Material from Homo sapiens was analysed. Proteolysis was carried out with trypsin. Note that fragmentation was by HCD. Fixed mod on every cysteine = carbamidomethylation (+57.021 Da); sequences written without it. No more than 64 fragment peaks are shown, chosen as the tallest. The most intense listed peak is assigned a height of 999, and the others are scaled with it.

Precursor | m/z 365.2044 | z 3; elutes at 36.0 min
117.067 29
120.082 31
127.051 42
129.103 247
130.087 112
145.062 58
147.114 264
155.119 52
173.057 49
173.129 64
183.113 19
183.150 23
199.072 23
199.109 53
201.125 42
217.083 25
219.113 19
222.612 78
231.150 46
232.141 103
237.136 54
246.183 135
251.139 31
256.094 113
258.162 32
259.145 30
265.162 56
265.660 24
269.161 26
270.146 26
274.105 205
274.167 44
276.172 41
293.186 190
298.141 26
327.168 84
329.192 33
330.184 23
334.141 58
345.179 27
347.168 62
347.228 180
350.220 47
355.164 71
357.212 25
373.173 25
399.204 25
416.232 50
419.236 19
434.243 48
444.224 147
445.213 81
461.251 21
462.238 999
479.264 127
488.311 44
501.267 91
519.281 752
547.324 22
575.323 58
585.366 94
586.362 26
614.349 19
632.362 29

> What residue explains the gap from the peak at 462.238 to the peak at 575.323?
The interval measures 113.085 and matches leucine or isoleucine (L/I), residue mass 113.084.

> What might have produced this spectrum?
KFADIGN[Deamidated]TVK - 99%

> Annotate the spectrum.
{"y(1)": 147.11, "y(2)": 246.18, "y(3)": 347.23, "y(5)": 519.28, "y(6)": 632.36, "b(2)": 276.17, "b(4)": 462.24, "b(5)": 575.32, "y(1)-H2O": 129.10, "y(1)-NH3": 130.09, "y(5)-H2O": 501.27, "y(5)-H2O(2+)": 251.14, "y(6)-H2O": 614.35, "b(2)-H2O": 258.16, "b(2)-NH3": 259.15, "b(3)-NH3": 330.18, "b(4)-H2O": 444.22, "b(4)-NH3": 445.21, "a(4)": 434.24, "a(5)": 547.32, "internal-GN[Deamidated]-CO": 145.06, "internal-GN[Deamidated]": 173.06, "internal-TV-CO": 173.13, "internal-TV-H2O": 183.11, "internal-N[Deamidated]T-H2O": 199.07, "internal-TV": 201.13, "internal-N[Deamidated]T": 217.08, "internal-FA": 219.11, "internal-GN[Deamidated]T-H2O": 256.09, "internal-GN[Deamidated]T": 274.11, "internal-FAD": 334.14, "internal-GN[Deamidated]TV": 373.17, "imm. F": 120.08}

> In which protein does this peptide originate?
Uridine 5'-monophosphate synthase (UMPS, P11172), residues 314 to 323.

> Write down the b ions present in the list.
b2, b4 and b5.

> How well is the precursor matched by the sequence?
With a calculated m/z of 365.2011, the error comes to +9.0 ppm.

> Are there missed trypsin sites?
Total missed: 1 (after K1).